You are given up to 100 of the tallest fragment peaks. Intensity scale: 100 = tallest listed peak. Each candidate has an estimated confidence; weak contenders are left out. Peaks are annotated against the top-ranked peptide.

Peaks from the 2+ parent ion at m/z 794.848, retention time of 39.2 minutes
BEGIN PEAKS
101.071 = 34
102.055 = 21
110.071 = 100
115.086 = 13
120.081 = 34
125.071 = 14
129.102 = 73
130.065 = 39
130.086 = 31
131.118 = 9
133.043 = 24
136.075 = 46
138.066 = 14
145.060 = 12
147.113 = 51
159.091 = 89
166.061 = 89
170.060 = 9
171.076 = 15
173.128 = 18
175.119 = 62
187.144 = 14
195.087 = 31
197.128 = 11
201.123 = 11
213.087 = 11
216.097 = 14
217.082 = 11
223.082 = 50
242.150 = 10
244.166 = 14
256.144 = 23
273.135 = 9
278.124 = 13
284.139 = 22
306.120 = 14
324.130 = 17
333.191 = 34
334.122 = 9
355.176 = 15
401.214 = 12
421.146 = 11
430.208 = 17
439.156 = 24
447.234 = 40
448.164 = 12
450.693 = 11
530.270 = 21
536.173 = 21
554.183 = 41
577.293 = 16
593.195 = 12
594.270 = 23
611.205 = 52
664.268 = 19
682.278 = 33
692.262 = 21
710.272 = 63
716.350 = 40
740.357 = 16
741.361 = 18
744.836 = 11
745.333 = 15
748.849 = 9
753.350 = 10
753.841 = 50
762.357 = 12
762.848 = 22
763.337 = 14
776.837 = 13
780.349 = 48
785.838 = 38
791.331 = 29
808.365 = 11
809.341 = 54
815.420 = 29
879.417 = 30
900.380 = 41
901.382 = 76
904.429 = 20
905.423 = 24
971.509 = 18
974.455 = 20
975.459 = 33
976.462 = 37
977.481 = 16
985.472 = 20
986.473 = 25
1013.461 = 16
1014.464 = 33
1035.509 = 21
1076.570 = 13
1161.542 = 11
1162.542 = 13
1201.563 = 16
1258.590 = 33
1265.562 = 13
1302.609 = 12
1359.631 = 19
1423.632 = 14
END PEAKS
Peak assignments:
Imm-H	110.071
y1-H2O	129.102
y1-NH3	130.086
a1	138.066
y1	147.113
Imm-W	159.091
b1	166.061
a2	195.087
int. TD	217.082
b2	223.082
b3-H2O	306.120
b3	324.130
y2	333.191
int. WM[Oxidation]	334.122
b4-H2O	421.146
y3-NH3	430.208
b4	439.156
y3	447.234
int. WM[Oxidation]N	448.164
y4-CH4SO	530.270
b5-H2O	536.173
b5	554.183
b6-H2O	593.195
y4	594.270
b6	611.205
a7	682.278
b7-H2O	692.262
b7	710.272
y5-CH4SO	716.350
p-CH4SO²⁺	762.848
y5	780.349
p-H2O²⁺	785.838
b8-H2O	791.331
b8	809.341
y6-CH4SO	815.420
y6	879.417
y8-CH4SO	971.509
y8	1035.509
y10-CH4SO	1201.563
y10	1265.562
y11-CH4SO	1302.609
y12-CH4SO	1359.631
y12	1423.632
First choice: [Formyl]-HGTDDGVVWM[Oxidation]NWK (prob. 85%)
Modified residues: formylation on the N-terminus and oxidation on M10
Molecular formula: C70H97N19O22S
Calculated monoisotopic mass: 1587.6776 Da
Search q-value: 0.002
Observed mass: 1587.681 Da

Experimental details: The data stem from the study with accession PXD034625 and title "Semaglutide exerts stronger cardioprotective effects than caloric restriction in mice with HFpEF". Sample organism: Mus musculus. Sample conditions: material: blood plasma. The enzyme used for digestion was trypsin. Fragmentation was carried out by HCD.